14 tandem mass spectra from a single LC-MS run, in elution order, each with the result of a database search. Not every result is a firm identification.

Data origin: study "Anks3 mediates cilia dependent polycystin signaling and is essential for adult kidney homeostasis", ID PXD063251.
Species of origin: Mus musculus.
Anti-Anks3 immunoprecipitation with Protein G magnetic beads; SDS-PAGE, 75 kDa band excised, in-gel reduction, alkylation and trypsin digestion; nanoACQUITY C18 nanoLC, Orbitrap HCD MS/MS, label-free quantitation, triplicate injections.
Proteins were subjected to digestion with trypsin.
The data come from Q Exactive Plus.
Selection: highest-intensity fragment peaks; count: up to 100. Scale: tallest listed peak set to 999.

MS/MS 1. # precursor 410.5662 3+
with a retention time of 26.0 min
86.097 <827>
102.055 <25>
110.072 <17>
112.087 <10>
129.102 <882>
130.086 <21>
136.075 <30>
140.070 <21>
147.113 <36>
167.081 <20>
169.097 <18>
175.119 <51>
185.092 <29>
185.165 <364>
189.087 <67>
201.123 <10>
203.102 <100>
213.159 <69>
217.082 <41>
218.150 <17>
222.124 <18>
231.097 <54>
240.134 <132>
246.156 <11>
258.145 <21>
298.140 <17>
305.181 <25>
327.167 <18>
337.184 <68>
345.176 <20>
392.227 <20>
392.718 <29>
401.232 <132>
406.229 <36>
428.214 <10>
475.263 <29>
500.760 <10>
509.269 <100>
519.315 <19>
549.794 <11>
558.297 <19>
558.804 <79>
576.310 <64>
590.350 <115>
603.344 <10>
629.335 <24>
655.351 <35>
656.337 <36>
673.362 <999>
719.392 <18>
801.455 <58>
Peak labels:
86.097,immonium L/I
102.055,immonium E
112.087,immonium R-NH3
175.119,y1
185.092,int TT-H2O
185.165,a2
189.087,int SE-CO
203.102,int TT
213.159,b2
217.082,int SE
240.134,int EK-H2O
246.156,y2
258.145,int EK
327.167,int SEK-H2O
337.184,y6 2+
345.176,int SEK
392.227,y7-H2O 2+
392.718,y7-NH3 2+
401.232,y7 2+
428.214,int PTTQ
475.263,y4
500.760,y9-NH3 2+
509.269,y9 2+
549.794,y10-H2O 2+
558.297,y5-H2O
558.804,y10 2+
576.310,y5
655.351,y6-H2O
656.337,y6-NH3
673.362,y6
801.455,y7
Assignment: IVSEKPTTQAR 0.99
Mods: none
Mass error: -0.6 ppm
Probable co-eluting peptide: TEALTSAK (2+), giving y1 147.113, y2 218.150, b2 231.097, y3 305.181, y4 406.229, y5 519.315, y6 590.350, y7 719.392

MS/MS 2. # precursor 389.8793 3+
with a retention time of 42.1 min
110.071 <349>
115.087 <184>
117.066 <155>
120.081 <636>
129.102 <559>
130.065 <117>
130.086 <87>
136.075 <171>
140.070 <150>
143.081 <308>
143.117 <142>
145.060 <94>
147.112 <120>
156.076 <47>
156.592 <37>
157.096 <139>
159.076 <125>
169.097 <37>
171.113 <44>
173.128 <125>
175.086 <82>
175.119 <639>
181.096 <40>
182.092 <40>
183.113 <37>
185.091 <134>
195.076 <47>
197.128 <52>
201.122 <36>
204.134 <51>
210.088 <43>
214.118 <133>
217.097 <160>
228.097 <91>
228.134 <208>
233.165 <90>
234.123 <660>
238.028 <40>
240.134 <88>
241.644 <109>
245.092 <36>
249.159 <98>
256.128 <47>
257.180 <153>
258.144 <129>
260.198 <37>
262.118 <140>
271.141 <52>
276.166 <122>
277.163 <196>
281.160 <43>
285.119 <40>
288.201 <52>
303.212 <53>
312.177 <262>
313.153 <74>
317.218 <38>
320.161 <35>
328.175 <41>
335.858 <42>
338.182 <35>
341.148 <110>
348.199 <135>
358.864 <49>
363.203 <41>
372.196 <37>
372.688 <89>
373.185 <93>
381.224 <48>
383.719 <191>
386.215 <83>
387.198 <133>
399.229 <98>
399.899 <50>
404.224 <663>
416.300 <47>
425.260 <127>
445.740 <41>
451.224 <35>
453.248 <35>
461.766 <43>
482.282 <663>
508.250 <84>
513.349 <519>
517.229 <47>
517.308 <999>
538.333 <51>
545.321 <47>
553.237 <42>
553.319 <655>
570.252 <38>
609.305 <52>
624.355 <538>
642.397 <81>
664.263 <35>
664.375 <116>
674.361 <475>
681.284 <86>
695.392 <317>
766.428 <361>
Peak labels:
110.071,immonium H
117.066,a2
145.060,b2
156.592,y2 2+
175.119,y1
214.118,int AAA
228.097,b3-H2O
228.134,int GVA
240.134,int TGV-H2O
241.644,y4 2+
258.144,int TGV
271.141,int AAAG
277.163,y5 2+
285.119,b4-H2O
312.177,y2
348.199,y7 2+
383.719,y8 2+
425.260,y3
453.248,y10-NH3 2+
461.766,y10 2+
482.282,y4
553.319,y5
624.355,y6
695.392,y7
766.428,y8
Assignment: GSTGVAAAAGLHR 0.99
Mods: none
Mass error: +0.4 ppm

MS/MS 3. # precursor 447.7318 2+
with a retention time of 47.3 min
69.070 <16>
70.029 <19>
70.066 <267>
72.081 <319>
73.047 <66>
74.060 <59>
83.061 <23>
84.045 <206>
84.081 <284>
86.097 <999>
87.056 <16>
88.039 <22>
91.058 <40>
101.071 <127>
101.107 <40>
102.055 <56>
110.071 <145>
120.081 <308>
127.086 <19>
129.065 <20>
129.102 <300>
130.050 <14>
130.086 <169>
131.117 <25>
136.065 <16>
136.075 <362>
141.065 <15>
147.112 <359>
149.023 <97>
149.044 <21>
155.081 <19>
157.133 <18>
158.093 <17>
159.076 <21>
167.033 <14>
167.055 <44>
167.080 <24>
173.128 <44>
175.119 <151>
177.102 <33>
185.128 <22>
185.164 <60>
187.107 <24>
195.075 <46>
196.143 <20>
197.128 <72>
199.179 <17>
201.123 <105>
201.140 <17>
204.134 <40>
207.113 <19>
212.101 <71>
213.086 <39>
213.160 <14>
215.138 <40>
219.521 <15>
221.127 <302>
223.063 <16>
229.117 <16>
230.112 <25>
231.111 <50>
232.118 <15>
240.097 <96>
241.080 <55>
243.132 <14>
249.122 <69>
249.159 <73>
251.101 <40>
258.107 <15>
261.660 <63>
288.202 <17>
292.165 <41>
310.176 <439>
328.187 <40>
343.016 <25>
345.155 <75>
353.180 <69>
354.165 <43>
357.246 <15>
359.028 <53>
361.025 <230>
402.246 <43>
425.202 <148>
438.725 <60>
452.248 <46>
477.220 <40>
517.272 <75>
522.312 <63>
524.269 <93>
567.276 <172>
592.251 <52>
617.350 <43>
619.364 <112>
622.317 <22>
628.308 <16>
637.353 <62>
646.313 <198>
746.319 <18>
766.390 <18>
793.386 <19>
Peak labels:
72.081,immonium V
84.045,immonium E-H2O
84.081,immonium K-NH3
86.097,immonium L/I
88.039,immonium D
101.071,a1
101.107,immonium K
102.055,immonium E
129.102,y1-H2O
130.086,y1-NH3
136.075,immonium Y
147.112,y1
185.164,int LV-CO
213.160,int LV
215.138,int EL-CO
230.112,a2
240.097,b2-H2O
241.080,b2-NH3
243.132,int EL
258.107,b2
292.165,y2-H2O
310.176,y2
328.187,int LVD
353.180,b3-H2O
354.165,b3-NH3
425.202,y3
438.725,prec-H2O 2+
452.248,b4-H2O
524.269,y4
567.276,b5-H2O
637.353,y5
766.390,y6
Assignment: QELVDYK 0.99
Mods: none
Mass error: -0.4 ppm
Probable co-eluting peptide: TFEDNIR (2+), giving y1 175.119, b2 249.122, y2 288.202, y3 402.246, y4 517.272, y5 646.313, y6 793.386

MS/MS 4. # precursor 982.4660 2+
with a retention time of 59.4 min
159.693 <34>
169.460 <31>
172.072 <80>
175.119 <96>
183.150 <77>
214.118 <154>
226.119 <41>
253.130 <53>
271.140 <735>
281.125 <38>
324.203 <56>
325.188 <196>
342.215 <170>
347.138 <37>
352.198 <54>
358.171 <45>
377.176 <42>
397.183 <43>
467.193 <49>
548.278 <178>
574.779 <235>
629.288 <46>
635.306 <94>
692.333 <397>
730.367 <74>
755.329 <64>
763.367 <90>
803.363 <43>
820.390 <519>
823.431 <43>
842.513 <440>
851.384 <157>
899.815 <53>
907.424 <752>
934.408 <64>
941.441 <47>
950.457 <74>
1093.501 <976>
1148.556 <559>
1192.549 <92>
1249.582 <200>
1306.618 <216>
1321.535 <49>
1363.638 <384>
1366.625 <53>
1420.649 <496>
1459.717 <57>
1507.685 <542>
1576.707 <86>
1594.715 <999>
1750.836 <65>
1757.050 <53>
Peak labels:
172.072,int NG
175.119,y1
214.118,b2
253.130,b3-H2O
271.140,b3
352.198,b4-H2O
358.171,int NGVS
548.278,y5
635.306,y6
692.333,y7
755.329,b10-NH3
763.367,y8
803.363,y9-NH3
820.390,y9
907.424,y10
1093.501,y11
1249.582,y13
1306.618,y14
1363.638,y15
1420.649,y16
1507.685,y17
1576.707,y18-H2O
1594.715,y18
Assignment: VNGVSSGGGGVWSGAGSTGSQR 0.99
Mods: none
Mass error: +1.6 ppm

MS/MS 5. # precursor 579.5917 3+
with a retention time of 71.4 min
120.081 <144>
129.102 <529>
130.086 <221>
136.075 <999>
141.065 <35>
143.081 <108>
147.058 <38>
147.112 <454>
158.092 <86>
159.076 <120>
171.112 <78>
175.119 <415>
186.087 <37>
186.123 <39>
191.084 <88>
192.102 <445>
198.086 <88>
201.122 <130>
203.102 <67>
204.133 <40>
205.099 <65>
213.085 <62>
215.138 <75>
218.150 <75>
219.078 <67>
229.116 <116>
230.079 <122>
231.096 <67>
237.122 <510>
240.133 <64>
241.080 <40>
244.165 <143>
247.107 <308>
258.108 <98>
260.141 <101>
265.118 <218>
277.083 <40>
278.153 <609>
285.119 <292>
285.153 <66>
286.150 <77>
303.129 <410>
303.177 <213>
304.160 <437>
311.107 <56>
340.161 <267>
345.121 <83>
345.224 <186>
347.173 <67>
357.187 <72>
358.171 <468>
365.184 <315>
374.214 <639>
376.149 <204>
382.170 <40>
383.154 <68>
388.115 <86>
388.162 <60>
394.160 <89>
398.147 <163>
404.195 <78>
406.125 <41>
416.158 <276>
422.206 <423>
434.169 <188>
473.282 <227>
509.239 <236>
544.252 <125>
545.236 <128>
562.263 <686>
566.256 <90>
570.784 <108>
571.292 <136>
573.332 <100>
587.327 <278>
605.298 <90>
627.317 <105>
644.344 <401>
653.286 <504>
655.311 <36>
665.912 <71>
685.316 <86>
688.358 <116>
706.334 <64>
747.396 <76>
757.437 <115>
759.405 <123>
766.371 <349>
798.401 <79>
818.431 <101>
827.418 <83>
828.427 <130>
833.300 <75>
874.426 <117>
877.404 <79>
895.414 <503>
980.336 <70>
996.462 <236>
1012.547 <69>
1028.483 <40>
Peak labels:
136.075,immonium Y
158.092,y1-NH3
175.119,y1
237.122,a2
247.107,b2-H2O
265.118,b2
285.153,int LGN
286.150,y3-NH3
303.177,y3
357.187,y4-NH3
374.214,y4
388.115,int M(+15.99)EE-H2O
406.125,int M(+15.99)EE
473.282,y5
587.327,y6
627.317,y7-NH3
644.344,y7
757.437,y8
833.300,b6
980.336,b7
Assignment: YTYM(+15.99)EEM(+15.99)LGNVAGAR 0.99
Mods: oxidation on M4 and oxidation on M7
Mass error: -0.7 ppm

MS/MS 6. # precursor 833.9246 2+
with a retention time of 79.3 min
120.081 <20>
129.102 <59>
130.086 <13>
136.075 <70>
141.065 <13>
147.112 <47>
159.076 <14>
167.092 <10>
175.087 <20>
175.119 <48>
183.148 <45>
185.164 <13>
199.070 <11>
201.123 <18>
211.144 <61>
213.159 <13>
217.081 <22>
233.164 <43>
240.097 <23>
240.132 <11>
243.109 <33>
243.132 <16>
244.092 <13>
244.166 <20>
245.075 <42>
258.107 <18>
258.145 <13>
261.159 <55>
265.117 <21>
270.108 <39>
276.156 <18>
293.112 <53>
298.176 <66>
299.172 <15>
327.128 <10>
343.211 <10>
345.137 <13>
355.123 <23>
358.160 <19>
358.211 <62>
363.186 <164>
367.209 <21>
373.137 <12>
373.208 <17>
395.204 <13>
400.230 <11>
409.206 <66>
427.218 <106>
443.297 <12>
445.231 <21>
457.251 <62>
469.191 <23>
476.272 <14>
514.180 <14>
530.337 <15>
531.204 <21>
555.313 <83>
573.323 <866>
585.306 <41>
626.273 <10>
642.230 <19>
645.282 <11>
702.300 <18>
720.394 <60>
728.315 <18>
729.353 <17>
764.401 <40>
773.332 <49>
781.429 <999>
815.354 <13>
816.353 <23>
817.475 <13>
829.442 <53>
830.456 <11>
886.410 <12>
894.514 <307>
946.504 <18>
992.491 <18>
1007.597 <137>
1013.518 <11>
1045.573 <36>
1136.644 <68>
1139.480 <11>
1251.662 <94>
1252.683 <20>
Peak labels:
141.065,b2-H2O
159.076,b2
175.119,y1
183.148,int LP-CO
199.070,int SE-H2O
211.144,int LP
217.081,int SE
240.097,int EQ-H2O
243.109,int QGG
243.132,int EL
244.092,int QD
245.075,int DE
258.107,int EQ
270.108,b3-H2O
327.128,int SEQ-H2O
343.211,y3
345.137,int SEQ
355.123,int EQD-H2O
358.160,int DEL
373.137,int EQD
400.230,y4
457.251,y5
514.180,b5-NH3
531.204,b5
585.306,y6
642.230,b6-H2O
764.401,y8-NH3
773.332,b7
781.429,y8
886.410,b8
894.514,y9
1007.597,y10
1136.644,y11
1251.662,y12
Assignment: ASEQDELLPVQGGPAR 0.99
Mods: none
Mass error: +1.5 ppm

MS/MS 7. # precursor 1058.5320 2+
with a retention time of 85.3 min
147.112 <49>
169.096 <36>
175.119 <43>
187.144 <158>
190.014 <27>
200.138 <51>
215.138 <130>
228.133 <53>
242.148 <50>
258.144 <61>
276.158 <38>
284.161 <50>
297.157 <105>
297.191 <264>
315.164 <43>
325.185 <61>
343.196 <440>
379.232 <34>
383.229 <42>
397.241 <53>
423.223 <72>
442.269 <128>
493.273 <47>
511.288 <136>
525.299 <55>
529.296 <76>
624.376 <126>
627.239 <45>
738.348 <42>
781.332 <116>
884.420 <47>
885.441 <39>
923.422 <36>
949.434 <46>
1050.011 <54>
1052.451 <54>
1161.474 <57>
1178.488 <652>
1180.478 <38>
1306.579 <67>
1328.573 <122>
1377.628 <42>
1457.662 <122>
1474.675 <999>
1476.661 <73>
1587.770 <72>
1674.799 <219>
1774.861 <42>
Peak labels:
147.112,y1
169.096,int PA
187.144,a2
200.138,int AK
215.138,b2
228.133,int QV
242.148,int LQ
258.144,y2-H2O
276.158,y2
297.157,int QVS-H2O
297.191,int PAK
315.164,int QVS
325.185,b3-H2O
343.196,b3
397.241,int VSLP
423.223,y3
442.269,b4
511.288,b5-H2O
529.296,b5
624.376,b6-H2O
627.239,int PANDND
781.332,y6
1050.011,prec-NH3 2+
1161.474,y10-NH3
1178.488,y10
1306.579,y11
1377.628,y12
1457.662,y13-NH3
1474.675,y13
1587.770,y14
1674.799,y15
Assignment: TLQVSLPAKPANDNDEFEK 0.99
Mods: none
Mass error: +0.5 ppm

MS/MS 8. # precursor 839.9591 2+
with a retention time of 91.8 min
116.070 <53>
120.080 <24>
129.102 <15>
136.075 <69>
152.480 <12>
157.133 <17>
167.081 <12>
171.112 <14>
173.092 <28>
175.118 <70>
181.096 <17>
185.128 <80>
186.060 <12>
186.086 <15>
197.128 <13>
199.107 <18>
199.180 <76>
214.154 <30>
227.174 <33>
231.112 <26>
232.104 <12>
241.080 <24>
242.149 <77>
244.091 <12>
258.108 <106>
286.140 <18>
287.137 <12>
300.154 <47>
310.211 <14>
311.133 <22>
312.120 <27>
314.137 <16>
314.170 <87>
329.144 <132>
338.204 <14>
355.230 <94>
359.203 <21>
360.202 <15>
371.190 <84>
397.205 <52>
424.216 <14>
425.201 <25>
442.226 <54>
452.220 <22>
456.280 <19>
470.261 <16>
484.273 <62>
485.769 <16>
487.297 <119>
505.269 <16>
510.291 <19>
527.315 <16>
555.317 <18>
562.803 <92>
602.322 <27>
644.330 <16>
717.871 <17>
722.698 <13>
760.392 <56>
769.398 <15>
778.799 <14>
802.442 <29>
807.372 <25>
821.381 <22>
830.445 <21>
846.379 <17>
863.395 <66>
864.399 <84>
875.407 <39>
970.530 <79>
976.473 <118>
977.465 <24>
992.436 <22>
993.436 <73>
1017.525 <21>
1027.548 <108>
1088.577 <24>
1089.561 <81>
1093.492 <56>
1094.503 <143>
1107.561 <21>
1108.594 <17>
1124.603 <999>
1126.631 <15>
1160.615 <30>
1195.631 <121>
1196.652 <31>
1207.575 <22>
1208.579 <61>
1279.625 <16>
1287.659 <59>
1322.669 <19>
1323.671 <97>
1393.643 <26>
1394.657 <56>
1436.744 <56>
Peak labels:
157.133,int AL-CO
173.092,int AT
175.118,y1
185.128,int AL
199.180,a2
214.154,int LQ-CO
227.174,b2
242.149,int LQ
258.108,int QE
286.140,int VDA
300.154,int DAL
311.133,int QEA-H2O
329.144,int QEA
338.204,b3-NH3
355.230,b3
371.190,int LQE
424.216,int PGPAT
442.226,int LQEA
456.280,a4
484.273,b4
485.769,y9 2+
487.297,y4
505.269,y10-H2O 2+
527.315,a5
555.317,b5
562.803,y11 2+
602.322,y5
717.871,y14-H2O 2+
802.442,y7
970.530,y9
1027.548,y10
1107.561,y11-NH3
1124.603,y11
1195.631,y12
Assignment: LLQEAPGPATVDALQR 0.99
Mods: none
Mass error: -0.8 ppm

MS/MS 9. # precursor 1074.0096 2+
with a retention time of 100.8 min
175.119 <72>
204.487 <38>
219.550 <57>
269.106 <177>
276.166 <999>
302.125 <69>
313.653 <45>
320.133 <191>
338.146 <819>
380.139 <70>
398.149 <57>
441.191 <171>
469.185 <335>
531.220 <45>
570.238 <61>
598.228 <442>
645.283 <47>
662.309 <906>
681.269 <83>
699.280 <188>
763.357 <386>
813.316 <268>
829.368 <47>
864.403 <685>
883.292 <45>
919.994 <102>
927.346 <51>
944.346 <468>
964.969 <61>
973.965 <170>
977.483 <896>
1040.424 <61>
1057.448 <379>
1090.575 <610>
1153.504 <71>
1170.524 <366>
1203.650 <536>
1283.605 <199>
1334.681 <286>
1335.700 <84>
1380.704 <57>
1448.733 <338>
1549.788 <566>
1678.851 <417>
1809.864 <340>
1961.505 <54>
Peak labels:
175.119,y1
269.106,int HM
276.166,y2
320.133,b3-H2O
338.146,b3
380.139,int EHM-H2O
398.149,int EHM
441.191,a4
469.185,b4
598.228,b5
645.283,y6-NH3
662.309,y6
681.269,b6-H2O
699.280,b6
763.357,y7
813.316,b7
864.403,y8
944.346,b8
964.969,y17-H2O 2+
973.965,y17 2+
977.483,y9
1040.424,b9-NH3
1057.448,b9
1090.575,y10
1153.504,b10-NH3
1170.524,b10
1203.650,y11
1283.605,b11
1334.681,y12
1448.733,y13
1549.788,y14
1809.864,y16
Assignment: AEHMETNMLILTTPSSDTR 0.99
Mods: none
Mass error: +0.6 ppm

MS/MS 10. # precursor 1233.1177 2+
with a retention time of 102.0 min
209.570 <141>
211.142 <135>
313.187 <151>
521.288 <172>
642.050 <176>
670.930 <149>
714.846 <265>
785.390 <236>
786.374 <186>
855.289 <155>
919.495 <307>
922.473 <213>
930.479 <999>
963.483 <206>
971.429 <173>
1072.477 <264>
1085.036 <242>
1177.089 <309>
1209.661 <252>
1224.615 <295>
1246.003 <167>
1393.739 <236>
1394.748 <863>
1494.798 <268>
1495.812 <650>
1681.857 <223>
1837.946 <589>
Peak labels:
211.142,b2
313.187,int PSK
521.288,y5
785.390,y7
971.429,b9
1072.477,b10
1209.661,y11
1224.615,prec-NH3 2+
1393.739,y13
1494.798,y14
Assignment: IPSKDEDADTPSPTLLTYSSSLK 0.90
Mods: none
Mass error: -0.5 ppm

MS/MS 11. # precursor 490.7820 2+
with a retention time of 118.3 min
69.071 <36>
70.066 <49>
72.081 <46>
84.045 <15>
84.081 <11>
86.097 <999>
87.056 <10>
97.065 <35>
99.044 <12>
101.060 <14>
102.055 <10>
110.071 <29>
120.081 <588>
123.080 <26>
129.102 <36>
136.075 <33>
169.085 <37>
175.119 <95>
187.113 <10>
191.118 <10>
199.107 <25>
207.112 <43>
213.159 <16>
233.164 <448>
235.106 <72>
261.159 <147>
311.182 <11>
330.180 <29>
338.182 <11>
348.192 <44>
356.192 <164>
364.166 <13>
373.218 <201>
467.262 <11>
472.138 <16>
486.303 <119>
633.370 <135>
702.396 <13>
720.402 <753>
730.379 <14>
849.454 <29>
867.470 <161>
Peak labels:
70.066,immonium P
86.097,immonium L/I
120.081,immonium F
175.119,y1
199.107,int PT
207.112,int FS-CO
233.164,a2
235.106,int FS
261.159,b2
330.180,b3-H2O
348.192,b3
356.192,y3-NH3
373.218,y3
486.303,y4
633.370,y5
702.396,y6-H2O
720.402,y6
849.454,y7-H2O
867.470,y7
Assignment: IFSFLPTR 0.99
Mods: none
Mass error: +0.4 ppm

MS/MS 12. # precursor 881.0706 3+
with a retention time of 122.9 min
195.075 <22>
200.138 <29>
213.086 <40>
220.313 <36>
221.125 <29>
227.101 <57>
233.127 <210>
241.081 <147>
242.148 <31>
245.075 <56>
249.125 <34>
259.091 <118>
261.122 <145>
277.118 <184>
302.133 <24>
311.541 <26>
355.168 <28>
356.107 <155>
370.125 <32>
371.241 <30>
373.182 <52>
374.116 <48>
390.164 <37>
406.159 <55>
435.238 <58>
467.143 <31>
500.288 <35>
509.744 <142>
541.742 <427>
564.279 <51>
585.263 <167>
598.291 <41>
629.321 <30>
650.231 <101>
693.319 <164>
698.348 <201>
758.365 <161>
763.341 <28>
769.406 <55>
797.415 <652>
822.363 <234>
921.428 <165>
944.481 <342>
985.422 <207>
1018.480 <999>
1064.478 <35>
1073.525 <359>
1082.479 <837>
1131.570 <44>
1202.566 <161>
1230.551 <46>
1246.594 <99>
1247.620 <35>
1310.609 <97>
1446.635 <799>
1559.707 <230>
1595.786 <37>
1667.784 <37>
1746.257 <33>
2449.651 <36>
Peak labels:
213.086,int PD
233.127,int PY-CO
241.081,int EE-H2O
245.075,int ED
249.125,int FE-CO
259.091,int EE
261.122,int PY
277.118,int FE
355.168,b3-H2O
356.107,int EED-H2O
371.241,y3-CH4SO
373.182,b3
374.116,int EED
390.164,int PYE
406.159,int FEE
435.238,y3
509.744,y8-CH4SO 2+
541.742,y8 2+
564.279,y4
585.263,b5
598.291,y9 2+
629.321,y5-CH4SO
693.319,y5
698.348,b6
758.365,y6-CH4SO
797.415,b7
822.363,y6
921.428,y7-CH4SO
944.481,b8
985.422,y7
1018.480,y8-CH4SO
1064.478,y8-H2O
1073.525,b9
1082.479,y8
1131.570,y9-CH4SO
1202.566,b10
1246.594,y10-CH4SO
1446.635,b12
1559.707,b13
Assignment: SERPDLVFEEEDLPYEEEIM(+15.99)R 0.99
Mods: oxidation on M20
Mass error: -0.1 ppm

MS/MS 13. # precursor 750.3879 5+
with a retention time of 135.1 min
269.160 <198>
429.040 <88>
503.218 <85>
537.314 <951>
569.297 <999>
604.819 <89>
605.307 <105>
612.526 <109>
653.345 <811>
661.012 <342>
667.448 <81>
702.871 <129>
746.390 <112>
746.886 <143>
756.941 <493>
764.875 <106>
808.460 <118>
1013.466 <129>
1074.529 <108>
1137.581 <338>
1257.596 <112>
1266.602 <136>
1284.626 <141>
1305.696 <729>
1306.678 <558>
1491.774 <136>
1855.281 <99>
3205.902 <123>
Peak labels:
269.160,b3-H2O
569.297,y10 2+
604.819,y11 2+
605.307,y5
653.345,y12 2+
702.871,y13 2+
746.390,y14 2+
746.886,y14 2+ isotope
764.875,b17 2+
1137.581,y10
1305.696,y12
1491.774,y14
Assignment: TKGDTPASAASTGAAQIISAAGDTLSVPAPAVQHEDTIK 0.60 / none of these 0.40

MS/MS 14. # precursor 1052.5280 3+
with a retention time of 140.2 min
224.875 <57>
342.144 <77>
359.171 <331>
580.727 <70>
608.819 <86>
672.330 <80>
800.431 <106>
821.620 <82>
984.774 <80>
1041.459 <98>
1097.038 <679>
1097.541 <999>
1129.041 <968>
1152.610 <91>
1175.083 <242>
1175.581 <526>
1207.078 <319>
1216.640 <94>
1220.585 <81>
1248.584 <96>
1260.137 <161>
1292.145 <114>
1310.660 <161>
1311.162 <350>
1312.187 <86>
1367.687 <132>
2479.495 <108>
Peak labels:
342.144,b3-NH3
359.171,b3
608.819,y10 2+
800.431,b8
1129.041,y21 2+
1175.083,y23-CH4SO 2+
1175.581,y23-CH4SO 2+ isotope
1207.078,y23 2+
1216.640,y10
1260.137,y25-CH4SO 2+
1292.145,y25 2+
Assignment: NPFLTGLGVPSPTNPFGAGDQGRPTLNQM(+15.99)R 0.60 / none of these 0.40